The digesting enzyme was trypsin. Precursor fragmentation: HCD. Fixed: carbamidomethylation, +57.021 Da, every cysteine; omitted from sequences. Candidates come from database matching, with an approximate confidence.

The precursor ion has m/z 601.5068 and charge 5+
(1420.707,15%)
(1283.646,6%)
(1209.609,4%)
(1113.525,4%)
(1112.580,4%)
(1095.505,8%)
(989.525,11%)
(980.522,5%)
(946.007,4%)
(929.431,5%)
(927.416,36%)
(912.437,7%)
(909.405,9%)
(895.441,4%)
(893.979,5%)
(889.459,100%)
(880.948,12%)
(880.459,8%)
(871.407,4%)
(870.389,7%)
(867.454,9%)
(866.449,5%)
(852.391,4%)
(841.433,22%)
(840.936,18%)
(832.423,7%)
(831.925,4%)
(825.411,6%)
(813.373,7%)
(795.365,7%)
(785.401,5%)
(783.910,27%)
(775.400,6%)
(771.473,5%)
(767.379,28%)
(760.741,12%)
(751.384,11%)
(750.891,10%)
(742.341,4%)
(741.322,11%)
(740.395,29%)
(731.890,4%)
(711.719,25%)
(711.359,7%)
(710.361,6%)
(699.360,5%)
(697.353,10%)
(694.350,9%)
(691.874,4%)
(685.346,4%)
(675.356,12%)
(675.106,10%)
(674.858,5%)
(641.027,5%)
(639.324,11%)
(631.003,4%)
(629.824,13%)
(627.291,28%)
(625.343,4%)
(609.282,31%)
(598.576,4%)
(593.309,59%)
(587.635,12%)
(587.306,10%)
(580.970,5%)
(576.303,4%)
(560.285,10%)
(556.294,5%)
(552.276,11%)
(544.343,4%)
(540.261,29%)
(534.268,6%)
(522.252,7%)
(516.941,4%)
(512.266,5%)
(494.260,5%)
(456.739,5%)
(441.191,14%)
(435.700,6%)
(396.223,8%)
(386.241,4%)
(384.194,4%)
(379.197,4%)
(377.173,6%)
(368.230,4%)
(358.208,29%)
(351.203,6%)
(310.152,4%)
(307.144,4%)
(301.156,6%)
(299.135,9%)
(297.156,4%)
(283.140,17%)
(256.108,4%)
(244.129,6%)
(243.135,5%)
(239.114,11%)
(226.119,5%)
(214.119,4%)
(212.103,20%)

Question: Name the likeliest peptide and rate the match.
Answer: HTAMVSWGGVSIPNSPFRVNVGAGSHPNK (prob. 99%)

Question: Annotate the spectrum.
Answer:
358.208 y3
639.324 y6
710.361 y7
767.379 y8
384.194 y8²⁺
866.449 y9
691.874 y13²⁺
740.395 y14²⁺
783.910 y15²⁺
840.936 y16²⁺
889.459 y17²⁺
593.309 y17³⁺
946.007 y18²⁺
631.003 y18³⁺
989.525 y19²⁺
239.114 b2
310.152 b3
441.191 b4
540.261 b5
627.291 b6
813.373 b7
870.389 b8
435.700 b8²⁺
927.416 b9
1113.525 b11
244.129 y2-NH3
283.140 y5-NH3²⁺
731.890 y14-NH3²⁺
775.400 y15-NH3²⁺
831.925 y16-H2O²⁺
832.423 y16-NH3²⁺
880.459 y17-H2O²⁺
880.948 y17-NH3²⁺
980.522 y19-H2O²⁺
522.252 b5-H2O
609.282 b6-H2O
795.365 b7-H2O
852.391 b8-H2O
909.405 b9-H2O
1095.505 b11-H2O
512.266 a5
212.103 int(PN)
214.119 int(VN)
299.135 int(PNS)
699.360 int(PNSPFR)
841.433 y16²⁺ M+1